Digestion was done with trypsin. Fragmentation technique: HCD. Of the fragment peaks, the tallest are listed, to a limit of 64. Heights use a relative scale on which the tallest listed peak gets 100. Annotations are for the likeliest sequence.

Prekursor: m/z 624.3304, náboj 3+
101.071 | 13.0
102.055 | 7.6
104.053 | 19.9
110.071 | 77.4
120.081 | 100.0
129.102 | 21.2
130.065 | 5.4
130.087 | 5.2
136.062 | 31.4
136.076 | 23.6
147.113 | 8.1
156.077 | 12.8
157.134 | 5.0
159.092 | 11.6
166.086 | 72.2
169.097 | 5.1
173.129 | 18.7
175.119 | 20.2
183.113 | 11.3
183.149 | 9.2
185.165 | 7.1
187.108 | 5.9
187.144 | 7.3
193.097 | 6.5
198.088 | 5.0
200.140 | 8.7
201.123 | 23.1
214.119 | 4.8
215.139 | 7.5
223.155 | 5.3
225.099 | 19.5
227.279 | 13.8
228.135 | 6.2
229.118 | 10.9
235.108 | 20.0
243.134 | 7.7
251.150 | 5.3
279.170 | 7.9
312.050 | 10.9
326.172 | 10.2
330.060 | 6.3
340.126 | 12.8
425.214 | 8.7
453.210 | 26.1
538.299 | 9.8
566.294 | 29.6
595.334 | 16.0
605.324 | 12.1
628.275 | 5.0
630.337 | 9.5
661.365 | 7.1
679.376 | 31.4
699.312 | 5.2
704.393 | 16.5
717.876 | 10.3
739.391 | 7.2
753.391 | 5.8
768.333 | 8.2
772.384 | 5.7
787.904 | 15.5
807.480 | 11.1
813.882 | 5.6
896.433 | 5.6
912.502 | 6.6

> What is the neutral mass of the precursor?
Multiplying (m/z − 1.00728) by 3 gives a neutral mass of 1869.969 Da.

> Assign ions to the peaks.
120.08 imm F, 110.07 imm H, 166.09 y1, 679.38 b6, 566.29 b5, 453.21 b4, 201.12 int. SI, 104.05 imm M, 225.10 b2, 173.13 int. SI-CO, 595.33 b11++, 787.90 b16-H2O++, 340.13 b3, 183.11 int. SI-H2O, 807.48 b7, 229.12 int. DI, 717.88 b14++, 326.17 int. PLD, 538.30 a5, 425.21 a4, 279.17 y2, 661.37 b6-H2O, 753.39 b15++

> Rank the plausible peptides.
1) HSDIILKPLDGMGGASIF, 0.99